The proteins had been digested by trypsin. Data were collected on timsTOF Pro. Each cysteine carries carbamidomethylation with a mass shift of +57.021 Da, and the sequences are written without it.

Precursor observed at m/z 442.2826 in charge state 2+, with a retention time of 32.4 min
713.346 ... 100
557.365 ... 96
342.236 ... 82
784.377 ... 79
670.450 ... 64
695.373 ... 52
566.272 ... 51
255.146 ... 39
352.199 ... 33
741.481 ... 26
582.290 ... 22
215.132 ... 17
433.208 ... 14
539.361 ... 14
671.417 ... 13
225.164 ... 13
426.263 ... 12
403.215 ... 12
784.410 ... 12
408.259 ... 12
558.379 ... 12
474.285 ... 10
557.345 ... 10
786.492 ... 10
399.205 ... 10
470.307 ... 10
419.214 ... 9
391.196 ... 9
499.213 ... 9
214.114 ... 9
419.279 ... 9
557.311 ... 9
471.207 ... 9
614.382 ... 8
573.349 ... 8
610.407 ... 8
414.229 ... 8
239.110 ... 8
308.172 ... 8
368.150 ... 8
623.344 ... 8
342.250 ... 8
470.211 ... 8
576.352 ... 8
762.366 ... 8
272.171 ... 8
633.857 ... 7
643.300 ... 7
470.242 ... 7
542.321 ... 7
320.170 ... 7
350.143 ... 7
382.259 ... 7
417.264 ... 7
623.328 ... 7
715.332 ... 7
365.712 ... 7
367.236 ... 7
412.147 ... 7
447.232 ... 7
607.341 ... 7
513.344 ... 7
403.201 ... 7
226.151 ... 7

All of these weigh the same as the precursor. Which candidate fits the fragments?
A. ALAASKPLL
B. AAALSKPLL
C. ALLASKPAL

Candidate B. How many b and y ions match? 4 for A, 6 for B and 0 for C.

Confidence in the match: secure, 98%
Peak labels: 214.114 b3; 342.236 y3; 414.229 b5; 539.361 y5-18; 542.321 b6; 557.365 y5; 670.450 y6; 741.481 y7